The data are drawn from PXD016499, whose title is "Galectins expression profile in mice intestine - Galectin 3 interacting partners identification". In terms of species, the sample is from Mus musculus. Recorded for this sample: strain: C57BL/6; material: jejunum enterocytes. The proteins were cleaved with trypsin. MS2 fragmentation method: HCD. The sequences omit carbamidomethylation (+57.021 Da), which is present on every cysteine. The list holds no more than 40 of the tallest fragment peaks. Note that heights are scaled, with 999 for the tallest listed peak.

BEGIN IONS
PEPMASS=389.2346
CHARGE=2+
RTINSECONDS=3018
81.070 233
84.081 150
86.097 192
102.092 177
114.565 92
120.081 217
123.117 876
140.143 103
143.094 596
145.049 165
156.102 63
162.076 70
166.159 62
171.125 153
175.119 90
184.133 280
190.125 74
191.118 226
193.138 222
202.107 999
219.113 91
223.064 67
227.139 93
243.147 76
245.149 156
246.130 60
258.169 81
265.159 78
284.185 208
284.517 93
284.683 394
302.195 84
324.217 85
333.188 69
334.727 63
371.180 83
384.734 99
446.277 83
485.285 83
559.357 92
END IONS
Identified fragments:
86.097 immonium L/I
120.081 immonium F
175.119 y1
191.118 a2
219.113 b2
333.188 y3
446.277 y4
559.357 y5
Best candidate: AFLLSAR (0.90)
Modified residues: none; Chemical formula: C36H60N10O9; Monoisotopic mass: 776.4545 Da; Precursor mass error: +0.2 ppm; Explained intensity: 15%; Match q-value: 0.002; Protein match: F-actin-uncapping protein LRRC16A (Carmil1, Q6EDY6); Organism: Mus musculus